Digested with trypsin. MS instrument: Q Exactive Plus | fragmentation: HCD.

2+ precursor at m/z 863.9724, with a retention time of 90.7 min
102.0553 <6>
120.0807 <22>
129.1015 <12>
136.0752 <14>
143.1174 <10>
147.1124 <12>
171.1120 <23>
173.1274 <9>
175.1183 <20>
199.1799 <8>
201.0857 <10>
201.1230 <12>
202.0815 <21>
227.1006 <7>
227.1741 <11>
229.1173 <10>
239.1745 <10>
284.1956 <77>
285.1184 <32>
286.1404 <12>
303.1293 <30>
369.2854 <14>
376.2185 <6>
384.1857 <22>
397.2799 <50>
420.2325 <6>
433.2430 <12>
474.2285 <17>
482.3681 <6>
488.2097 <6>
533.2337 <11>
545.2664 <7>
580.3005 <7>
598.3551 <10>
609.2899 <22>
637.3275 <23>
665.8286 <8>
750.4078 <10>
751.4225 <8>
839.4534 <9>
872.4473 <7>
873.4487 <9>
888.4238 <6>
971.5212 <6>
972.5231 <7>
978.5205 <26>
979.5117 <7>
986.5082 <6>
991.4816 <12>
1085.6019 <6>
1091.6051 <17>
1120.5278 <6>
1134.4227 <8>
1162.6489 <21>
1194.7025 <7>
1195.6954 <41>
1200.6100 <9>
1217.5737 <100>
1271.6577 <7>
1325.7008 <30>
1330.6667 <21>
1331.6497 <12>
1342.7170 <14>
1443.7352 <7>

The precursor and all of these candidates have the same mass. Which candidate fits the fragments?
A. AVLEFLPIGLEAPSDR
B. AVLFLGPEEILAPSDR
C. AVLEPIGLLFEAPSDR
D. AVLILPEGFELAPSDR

Candidate D. Matched b and y fragment ions: 6 for A, 6 for B, 6 for C and 13 for D.

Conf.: 99%
Peak labels: 102.0553 [immonium E] | 120.0807 [immonium F] | 143.1174 [a(2)] | 171.1120 [b(2)] | 175.1183 [y(1)] | 284.1956 [b(3)] | 369.2854 [a(4)] | 397.2799 [b(4)] | 474.2285 [y(4)] | 545.2664 [y(5)] | 609.2899 [y(11)++] | 665.8286 [y(12)++] | 991.4816 [y(9)] | 1120.5278 [y(10)] | 1217.5737 [y(11)] | 1330.6667 [y(12)] | 1443.7352 [y(13)]